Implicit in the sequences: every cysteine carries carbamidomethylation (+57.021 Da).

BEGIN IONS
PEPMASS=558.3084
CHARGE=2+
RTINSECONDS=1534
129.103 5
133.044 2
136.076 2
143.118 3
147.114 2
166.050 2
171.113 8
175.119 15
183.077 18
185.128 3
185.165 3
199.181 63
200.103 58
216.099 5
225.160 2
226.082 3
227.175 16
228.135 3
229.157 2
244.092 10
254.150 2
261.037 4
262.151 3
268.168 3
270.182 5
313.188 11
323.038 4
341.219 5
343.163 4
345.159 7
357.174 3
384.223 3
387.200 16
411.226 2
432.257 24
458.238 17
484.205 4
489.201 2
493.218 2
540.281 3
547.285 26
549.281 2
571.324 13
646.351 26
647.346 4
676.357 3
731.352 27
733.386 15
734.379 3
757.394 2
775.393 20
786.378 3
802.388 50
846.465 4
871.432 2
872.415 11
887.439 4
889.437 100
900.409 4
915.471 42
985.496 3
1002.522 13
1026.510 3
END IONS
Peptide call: IINEVDGISR, 99%
Formula: C47H82N14O17
Matched intensity: 50%
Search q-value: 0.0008
Annotation: 175.12 y1, 262.15 y2, 432.26 y4, 547.29 y5, 646.35 y6, 775.39 y7, 889.44 y8, 1002.52 y9, 227.18 b2, 341.22 b3, 871.43 y8-H2O, 872.42 y8-NH3, 985.50 y9-NH3, 199.18 a2, 143.12 internal-GI-CO, 171.11 internal-GI, 216.10 internal-NE-CO, 226.08 internal-NE-H2O, 228.14 internal-IN, 244.09 internal-NE, 343.16 internal-NEV, 357.17 internal-INE

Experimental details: Enzymatic digestion was performed using trypsin. The instrument in this experiment was LTQ Orbitrap Elite; ions were fragmented by HCD.